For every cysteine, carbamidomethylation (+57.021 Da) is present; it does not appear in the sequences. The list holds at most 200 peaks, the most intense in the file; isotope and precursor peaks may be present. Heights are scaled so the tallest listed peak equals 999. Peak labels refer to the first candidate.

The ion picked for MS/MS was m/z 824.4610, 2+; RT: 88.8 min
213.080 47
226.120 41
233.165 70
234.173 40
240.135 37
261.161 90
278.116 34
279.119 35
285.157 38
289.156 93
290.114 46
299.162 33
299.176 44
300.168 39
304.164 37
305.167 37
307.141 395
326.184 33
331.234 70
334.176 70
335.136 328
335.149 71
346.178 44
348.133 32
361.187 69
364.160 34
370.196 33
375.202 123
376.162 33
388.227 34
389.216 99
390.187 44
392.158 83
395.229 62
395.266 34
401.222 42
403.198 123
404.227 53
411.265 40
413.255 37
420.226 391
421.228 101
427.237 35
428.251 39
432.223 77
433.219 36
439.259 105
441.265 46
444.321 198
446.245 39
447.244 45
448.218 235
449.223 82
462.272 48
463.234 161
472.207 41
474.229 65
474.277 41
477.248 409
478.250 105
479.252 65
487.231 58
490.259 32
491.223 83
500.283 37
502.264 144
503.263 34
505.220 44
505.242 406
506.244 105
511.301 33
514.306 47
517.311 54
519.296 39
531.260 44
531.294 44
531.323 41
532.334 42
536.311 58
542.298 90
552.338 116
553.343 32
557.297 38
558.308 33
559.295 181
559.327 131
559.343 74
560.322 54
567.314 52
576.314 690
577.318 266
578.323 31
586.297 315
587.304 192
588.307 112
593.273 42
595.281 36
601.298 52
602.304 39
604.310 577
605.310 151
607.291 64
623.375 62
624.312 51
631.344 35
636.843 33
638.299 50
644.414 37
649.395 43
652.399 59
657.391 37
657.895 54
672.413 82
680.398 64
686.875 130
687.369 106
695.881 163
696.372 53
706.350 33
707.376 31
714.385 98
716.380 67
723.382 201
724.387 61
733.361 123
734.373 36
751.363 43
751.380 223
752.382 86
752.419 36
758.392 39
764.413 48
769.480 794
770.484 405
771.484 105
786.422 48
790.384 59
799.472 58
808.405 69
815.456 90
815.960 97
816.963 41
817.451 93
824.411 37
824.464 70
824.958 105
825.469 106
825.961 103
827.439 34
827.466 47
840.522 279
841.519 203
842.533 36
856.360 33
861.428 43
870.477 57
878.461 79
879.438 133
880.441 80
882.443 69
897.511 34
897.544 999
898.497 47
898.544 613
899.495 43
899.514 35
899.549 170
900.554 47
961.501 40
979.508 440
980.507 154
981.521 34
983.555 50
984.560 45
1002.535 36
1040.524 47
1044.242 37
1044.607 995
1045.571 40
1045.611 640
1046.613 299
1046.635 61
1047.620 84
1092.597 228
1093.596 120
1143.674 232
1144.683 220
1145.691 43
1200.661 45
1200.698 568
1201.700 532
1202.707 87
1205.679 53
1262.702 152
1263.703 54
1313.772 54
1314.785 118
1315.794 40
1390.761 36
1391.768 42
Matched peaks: 331.234 is y3 +IAK | 444.321 is y4 +L | 559.343 is y5 +D | 769.480 is y7 +PI | 840.522 is y8 +A | 897.544 is y9 +G | 1044.607 is y10 +F | 1143.674 is y11 +V | 1200.698 is y12 +G | 1313.772 is y13 +I | 657.391 is y13 2+ | 335.136 is b4 | 448.218 is b5 +I | 505.242 is b6 +G | 604.310 is b7 +V | 751.380 is b8 +F | 808.405 is b9 +G | 879.438 is b10 +A | 487.231 is b6-H2O | 586.297 is b7-H2O | 733.361 is b8-H2O | 790.384 is b9-H2O | 861.428 is b10-H2O | 307.141 is a4 | 420.226 is a5 | 477.248 is a6 | 576.314 is a7 | 723.382 is a8 | 815.456 is p-H2O 2+ | 824.464 is p 2+ | 226.120 is internal-GAP | 278.116 is internal-GGY | 304.164 is internal-GVF | 334.176 is internal-GYI | 361.187 is internal-GVFG | 375.202 is internal-VFGA | 439.259 is internal-PIDL | 552.338 is internal-PIDLI | 623.375 is internal-PIDLIA | 421.228 is a5 iso1 | 449.223 is b5 iso1 | 478.250 is a6 iso1 | 479.252 is a6 iso2 | 506.244 is b6 iso1 | 553.343 is internal-PIDLI iso1 | 577.318 is a7 iso1 | 578.323 is a7 iso2 | 587.304 is b7-H2O iso1 | 588.307 is b7-H2O iso2 | 605.310 is b7 iso1 | 657.895 is y13 2+ iso1 | 724.387 is a8 iso1 | 752.382 is b8 iso1 | 770.484 is y7 iso1 | 771.484 is y7 iso2 | 815.960 is p-H2O 2+ iso1 | 841.519 is y8 iso1 | 880.441 is b10 iso1 | 898.544 is y9 iso1 | 899.549 is y9 iso2 | 900.554 is y9 iso3 | 1045.611 is y10 iso1 | 1046.613 is y10 iso2 | 1047.620 is y10 iso3 | 1144.683 is y11 iso1 | 1145.691 is y11 iso2 | 1201.700 is y12 iso1 | 1202.707 is y12 iso2
Best candidate: GGGYIGVFGAPIDLIAK - high
Monoisotopic mass: 1646.9032 Da
Precursor error: +2.6 ppm
Intensity explained: 65%
Bonds covered: 10 of 16
Measured neutral mass: 1646.907 Da
Order taken from the database: G1-Y4, P11-I12, I15-K17

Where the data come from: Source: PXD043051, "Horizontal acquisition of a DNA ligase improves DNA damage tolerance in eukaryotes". The sample originates from Adineta vaga. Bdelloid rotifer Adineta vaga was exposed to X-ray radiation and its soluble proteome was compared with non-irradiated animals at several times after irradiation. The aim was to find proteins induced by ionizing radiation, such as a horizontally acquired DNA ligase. Experimental condition: material: whole animal soluble protein extract. Proteolysis: trypsin. Which instrument? timsTOF Pro.